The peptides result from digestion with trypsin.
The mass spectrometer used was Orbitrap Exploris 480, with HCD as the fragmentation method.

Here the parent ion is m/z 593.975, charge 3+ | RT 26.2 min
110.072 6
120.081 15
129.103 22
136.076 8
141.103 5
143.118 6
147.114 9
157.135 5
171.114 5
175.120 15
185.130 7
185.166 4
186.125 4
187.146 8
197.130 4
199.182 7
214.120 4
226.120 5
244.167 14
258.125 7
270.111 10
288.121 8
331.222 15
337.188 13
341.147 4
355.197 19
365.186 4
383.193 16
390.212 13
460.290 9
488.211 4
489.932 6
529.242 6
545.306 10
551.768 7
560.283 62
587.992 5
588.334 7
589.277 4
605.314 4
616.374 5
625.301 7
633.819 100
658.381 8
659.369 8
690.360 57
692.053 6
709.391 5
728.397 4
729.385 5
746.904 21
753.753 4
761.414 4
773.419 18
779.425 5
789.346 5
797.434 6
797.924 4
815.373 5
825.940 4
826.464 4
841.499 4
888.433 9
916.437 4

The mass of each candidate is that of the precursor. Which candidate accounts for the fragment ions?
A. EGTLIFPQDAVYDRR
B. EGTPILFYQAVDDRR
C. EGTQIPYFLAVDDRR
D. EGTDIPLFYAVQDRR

EGTLIFPQDAVYDRR, labeled A. Looking at matched b and y ions, we get 11 for A, 6 for B, 6 for C and 7 for D.

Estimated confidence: 0.99
Peak labels: imm F = 120.081 | imm Y = 136.076 | AV-CO internal = 143.118 | AV internal = 171.114 | y(1)+ = 175.120 | PQ internal = 226.120 | b(3)-H2O+ = 270.111 | b(3)+ = 288.121 | y(2)+ = 331.222 | PQD internal = 341.147 | b(4)-H2O+ = 383.193 | y(6)++ = 390.212 | y(9)-NH3++ = 551.768 | y(9)++ = 560.283 | y(10)-NH3++ = 625.301 | y(10)++ = 633.819 | y(11)++ = 690.360 | y(12)++ = 746.904 | y(6)-H2O+ = 761.414 | y(6)+ = 779.425 | y(13)++ = 797.434 | y(14)++ = 825.940